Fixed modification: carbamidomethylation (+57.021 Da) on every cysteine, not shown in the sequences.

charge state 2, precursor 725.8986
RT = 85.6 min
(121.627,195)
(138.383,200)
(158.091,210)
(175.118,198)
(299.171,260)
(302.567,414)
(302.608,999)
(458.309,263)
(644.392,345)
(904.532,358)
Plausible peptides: {"NALTM[Oxidation]LFWIGLR": "90%"}
Mods: oxidation on M5
Elemental formula: C68H107N17O16S
Precursor mass error: +1.7 ppm
Share of listed intensity explained: 47%
Source protein: Fatty acid synthase subunit beta (ASPBRDRAFT_194025, A0A1L9UV02)
Protein positions: 310-321
Species: Aspergillus brasiliensis
Observed mass: 1449.783 Da
Interpreted peaks:
(121.627,195) (?)
(138.383,200) (?)
(158.091,210) (a2)
(175.118,198) (y1)
(299.171,260) (b3)
(302.567,414) (?)
(302.608,999) (?)
(458.309,263) (y4)
(644.392,345) (y5)
(904.532,358) (y7)

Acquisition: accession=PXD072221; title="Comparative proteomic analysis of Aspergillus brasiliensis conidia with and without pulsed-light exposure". Source organism: Aspergillus brasiliensis CBS 101740. Sample conditions: strain: CBS 101740; material: conidia; treatment: untreated control; dose: 0 J/cm2. The peptides come from proteins digested with trypsin. Instrument of acquisition: Q Exactive HF.